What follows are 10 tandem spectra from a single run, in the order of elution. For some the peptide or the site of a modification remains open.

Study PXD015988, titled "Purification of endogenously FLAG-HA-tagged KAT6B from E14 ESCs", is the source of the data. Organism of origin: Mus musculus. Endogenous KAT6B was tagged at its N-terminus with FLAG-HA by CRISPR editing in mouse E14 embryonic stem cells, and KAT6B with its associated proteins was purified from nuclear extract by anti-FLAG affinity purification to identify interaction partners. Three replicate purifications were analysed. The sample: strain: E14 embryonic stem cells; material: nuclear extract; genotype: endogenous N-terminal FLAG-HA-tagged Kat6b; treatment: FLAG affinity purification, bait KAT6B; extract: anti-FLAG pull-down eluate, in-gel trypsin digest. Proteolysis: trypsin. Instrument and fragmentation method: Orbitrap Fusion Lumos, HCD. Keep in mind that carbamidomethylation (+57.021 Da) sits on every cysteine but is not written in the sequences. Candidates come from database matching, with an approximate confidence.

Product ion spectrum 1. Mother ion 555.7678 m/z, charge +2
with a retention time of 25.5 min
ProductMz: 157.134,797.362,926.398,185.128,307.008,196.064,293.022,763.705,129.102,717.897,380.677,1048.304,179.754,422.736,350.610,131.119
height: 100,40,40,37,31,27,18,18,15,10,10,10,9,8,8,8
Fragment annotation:
- y1-H2O, 129.102
- a2, 157.134
- b2, 185.128
- y9, 797.362
- y10, 926.398
Proposed peptide: AIEGSSSSSTGK (0.60)

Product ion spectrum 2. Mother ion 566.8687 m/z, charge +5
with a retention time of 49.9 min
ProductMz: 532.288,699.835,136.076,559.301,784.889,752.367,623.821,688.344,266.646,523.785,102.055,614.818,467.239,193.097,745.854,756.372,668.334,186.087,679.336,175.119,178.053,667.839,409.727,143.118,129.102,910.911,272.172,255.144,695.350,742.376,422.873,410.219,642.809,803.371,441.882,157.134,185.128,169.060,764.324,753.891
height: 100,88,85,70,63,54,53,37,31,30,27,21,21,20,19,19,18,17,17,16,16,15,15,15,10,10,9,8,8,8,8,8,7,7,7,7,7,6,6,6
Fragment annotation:
- imm E, 102.055
- b2-NH3, 169.060
- y1, 175.119
- b2, 186.087
- y4-NH3(2+), 272.172
- y6(2+), 409.727
- y7(2+), 467.239
- y8(2+), 523.785
- y9(2+), 559.301
- y10-H2O(2+), 614.818
- y10(2+), 623.821
- y11-H2O(2+), 679.336
- y11(2+), 688.344
- y12(2+), 745.854
- y13(2+), 803.371
- y15(2+), 910.911
Proposed peptide: ANGNARPETVTNDDEEALDEETKRR (0.90)
Molecular formula: C112H184N38O48
Monoisotopic mass: 2829.3125 Da
Matched intensity: 38%
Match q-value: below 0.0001

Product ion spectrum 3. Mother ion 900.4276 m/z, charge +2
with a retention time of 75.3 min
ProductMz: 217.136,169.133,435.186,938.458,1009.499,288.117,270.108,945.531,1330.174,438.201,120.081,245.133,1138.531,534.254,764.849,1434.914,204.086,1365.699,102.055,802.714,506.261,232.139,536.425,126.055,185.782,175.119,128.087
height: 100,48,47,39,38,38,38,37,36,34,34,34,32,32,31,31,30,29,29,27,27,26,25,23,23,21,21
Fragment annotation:
- imm E, 102.055
- imm F, 120.081
- b3-H2O, 270.108
- b3, 288.117
- b4, 435.186
- y4, 438.201
- a5, 506.261
- b5, 534.254
- y9, 938.458
- y10, 1009.499
- y11, 1138.531
Proposed peptide: ASEFVQEASTLQASM[Oxidation]GK (0.90)
Molecular formula: C75H122N20O29S
Monoisotopic mass: 1798.8407 Da
Matched intensity: 42%
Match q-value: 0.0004

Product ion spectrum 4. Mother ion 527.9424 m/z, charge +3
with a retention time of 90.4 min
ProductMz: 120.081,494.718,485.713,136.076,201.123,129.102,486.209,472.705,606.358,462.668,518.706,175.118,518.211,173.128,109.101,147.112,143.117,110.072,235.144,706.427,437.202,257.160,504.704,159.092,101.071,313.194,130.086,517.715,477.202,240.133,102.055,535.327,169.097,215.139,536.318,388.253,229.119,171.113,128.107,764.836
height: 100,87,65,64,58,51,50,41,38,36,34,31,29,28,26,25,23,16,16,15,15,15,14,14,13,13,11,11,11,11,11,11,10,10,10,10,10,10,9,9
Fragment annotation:
- imm Q, 101.071
- imm F, 120.081
- y1-H2O, 129.102
- y1-NH3, 130.086
- imm Y, 136.076
- y1, 147.112
- a2, 235.144
- int. APA, 240.133
- y2-H2O, 257.160
- y3, 388.253
- y4, 535.327
- y5, 606.358
Proposed peptide: YVGCSAPAAVAFLQK (0.90)
Molecular formula: C72H112N18O20S
Monoisotopic mass: 1580.8021 Da
Matched intensity: 34%
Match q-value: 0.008

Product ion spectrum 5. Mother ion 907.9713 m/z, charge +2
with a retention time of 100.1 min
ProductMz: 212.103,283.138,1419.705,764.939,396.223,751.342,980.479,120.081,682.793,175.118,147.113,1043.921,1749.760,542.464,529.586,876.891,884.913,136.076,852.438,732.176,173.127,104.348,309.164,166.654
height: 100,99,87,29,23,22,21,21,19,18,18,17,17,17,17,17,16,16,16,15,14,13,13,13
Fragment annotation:
- imm Y, 136.076
- y1, 147.113
- b2, 212.103
- b3, 283.138
- b4, 396.223
- y8, 980.479
- y13, 1419.705
Proposed peptide: NPALPLGTAPWTSQAYK (0.90)
Molecular formula: C84H127N21O24
Monoisotopic mass: 1813.9363 Da
Matched intensity: 55%
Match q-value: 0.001

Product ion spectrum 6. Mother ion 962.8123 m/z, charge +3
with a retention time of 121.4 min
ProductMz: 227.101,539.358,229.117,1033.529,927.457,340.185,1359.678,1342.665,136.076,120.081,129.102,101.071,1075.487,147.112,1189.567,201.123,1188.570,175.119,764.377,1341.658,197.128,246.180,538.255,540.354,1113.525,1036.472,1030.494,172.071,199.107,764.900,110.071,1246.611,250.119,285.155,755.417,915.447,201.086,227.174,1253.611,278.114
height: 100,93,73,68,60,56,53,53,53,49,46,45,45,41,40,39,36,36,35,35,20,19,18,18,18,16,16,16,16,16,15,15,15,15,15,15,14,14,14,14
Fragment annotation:
- imm H, 110.071
- y1-H2O, 129.102
- y1, 147.112
- y2, 246.180
- int. LPE, 340.185
- y9(2+), 538.255
- y5, 539.358
- y7, 755.417
- y13(2+), 764.377
- y8, 915.447
- y9, 1075.487
- y10, 1188.570
- b11, 1189.567
- b12, 1246.611
- b13-H2O, 1341.658
- b13-NH3, 1342.665
- b13, 1359.678
Proposed peptide: VNGEVPHLDLDGLPEIICCSEPPVVK (0.90)
Molecular formula: C126H204N32O41S2
Monoisotopic mass: 2885.4303 Da
Matched intensity: 46%
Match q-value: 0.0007

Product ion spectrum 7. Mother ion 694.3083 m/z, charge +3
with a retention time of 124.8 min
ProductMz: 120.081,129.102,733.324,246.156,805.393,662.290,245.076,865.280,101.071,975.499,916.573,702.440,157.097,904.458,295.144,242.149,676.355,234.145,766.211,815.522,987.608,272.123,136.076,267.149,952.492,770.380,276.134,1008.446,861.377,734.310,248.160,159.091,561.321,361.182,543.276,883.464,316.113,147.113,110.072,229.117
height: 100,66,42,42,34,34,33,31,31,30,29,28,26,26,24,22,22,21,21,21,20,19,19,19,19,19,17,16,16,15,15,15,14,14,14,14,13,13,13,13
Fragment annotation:
- imm Q, 101.071
- y1-H2O, 129.102
- y1, 147.113
- y2, 234.145
- y10-H2O(2+), 543.276
- y5, 561.321
- y6, 676.355
- b7, 766.211
- y7, 805.393
- b8, 865.280
- y8, 904.458
- y9, 975.499
Proposed peptide: DGDCCSAVIQAVEDLDVSK (0.99)
Molecular formula: C83H137N23O35S2
Monoisotopic mass: 2079.9089 Da
Matched intensity: 32%
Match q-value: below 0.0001

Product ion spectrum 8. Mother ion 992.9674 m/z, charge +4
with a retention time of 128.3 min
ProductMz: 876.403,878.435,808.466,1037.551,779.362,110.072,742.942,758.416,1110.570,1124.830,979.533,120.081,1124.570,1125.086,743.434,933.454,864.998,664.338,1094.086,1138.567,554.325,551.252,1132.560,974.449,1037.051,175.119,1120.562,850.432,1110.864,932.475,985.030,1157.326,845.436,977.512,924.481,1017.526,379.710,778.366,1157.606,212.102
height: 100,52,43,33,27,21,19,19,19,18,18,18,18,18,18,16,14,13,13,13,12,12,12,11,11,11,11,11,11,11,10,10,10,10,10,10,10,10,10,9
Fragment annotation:
- y1, 175.119
- b6, 554.325
- y6, 778.366
- y13(2+), 779.362
- y15(2+), 876.403
- y8, 977.512
- y19(2+), 1120.562
Proposed peptide: GVNALVSDAMQDDLQDGVLYLPPCYADAAKPEDVYR (0.60)

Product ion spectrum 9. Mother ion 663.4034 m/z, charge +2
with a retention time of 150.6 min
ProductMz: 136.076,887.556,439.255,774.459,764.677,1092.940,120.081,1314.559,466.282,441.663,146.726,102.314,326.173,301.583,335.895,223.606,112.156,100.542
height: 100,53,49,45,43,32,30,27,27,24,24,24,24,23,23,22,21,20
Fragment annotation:
- b3, 326.173
- b4, 439.255
- y7, 774.459
- y8, 887.556
Proposed peptide: [Gln->pyro-Glu]-QTLIIQVVSTLK (0.90)
Molecular formula: C61H108N14O18
Monoisotopic mass: 1324.7966 Da
Matched intensity: 28%
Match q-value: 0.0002

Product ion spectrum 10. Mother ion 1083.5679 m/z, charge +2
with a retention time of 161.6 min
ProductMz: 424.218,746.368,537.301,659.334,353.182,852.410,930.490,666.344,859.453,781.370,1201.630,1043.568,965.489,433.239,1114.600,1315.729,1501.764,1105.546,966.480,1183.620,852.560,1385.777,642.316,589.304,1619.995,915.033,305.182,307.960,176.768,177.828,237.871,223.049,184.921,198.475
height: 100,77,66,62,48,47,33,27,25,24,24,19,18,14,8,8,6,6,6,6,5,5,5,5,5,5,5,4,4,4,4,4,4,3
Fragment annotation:
- y3, 305.182
- b3, 353.182
- b4, 424.218
- y4, 433.239
- b5, 537.301
- y6-NH3, 642.316
- y6, 659.334
- b6, 666.344
- y7, 746.368
- b7, 781.370
- b8, 852.410
- y8, 859.453
- y9, 930.490
- b9, 965.489
- y10, 1043.568
- b11-H2O, 1105.546
- y11, 1114.600
- y12-H2O, 1183.620
- y12, 1201.630
- y14, 1385.777
Proposed peptide: [Gln->pyro-Glu]-QIQALEDALSALALSPEQGTK (0.99)
Molecular formula: C94H156N24O34
Monoisotopic mass: 2165.1216 Da
Matched intensity: 90%
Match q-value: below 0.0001